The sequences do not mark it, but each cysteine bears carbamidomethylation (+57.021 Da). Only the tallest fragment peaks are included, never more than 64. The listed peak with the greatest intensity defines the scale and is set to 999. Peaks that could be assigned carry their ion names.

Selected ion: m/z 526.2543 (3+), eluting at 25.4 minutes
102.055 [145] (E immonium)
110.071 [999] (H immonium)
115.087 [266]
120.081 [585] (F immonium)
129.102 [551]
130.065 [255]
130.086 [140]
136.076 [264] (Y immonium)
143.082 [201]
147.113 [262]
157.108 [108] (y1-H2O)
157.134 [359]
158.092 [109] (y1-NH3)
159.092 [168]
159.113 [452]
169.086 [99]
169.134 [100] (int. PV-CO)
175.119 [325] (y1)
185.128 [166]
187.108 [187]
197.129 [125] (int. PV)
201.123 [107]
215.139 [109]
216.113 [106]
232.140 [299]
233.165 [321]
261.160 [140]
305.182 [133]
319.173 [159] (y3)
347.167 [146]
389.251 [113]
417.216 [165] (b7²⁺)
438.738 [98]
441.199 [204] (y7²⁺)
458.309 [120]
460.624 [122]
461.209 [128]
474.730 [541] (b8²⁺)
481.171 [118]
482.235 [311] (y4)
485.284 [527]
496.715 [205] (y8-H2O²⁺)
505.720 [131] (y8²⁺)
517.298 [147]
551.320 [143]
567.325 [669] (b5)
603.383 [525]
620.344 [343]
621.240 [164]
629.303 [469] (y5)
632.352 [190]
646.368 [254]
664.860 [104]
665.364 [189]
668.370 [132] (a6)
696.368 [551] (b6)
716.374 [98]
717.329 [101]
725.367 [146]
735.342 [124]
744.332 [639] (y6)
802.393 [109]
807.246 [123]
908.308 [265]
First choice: RPVVDEHDFYGSR
Probability: 0.99
PTMs: none | Calculated mass: 1575.7430 Da | Intensity explained: 44% | Bonds covered: 7 of 12 | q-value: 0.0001 | Protein match: AAA family ATPase (FRZ02_19180, A0ABY3GWR8) | Location: 54-66 | Species: Streptomyces albidoflavus | Measured neutral mass: 1575.741 Da | Stretches of unproven order: R1-D5, G11-S12

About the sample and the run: The proteins had been digested by trypsin. Which instrument and fragmentation? Orbitrap Exploris 480 and HCD.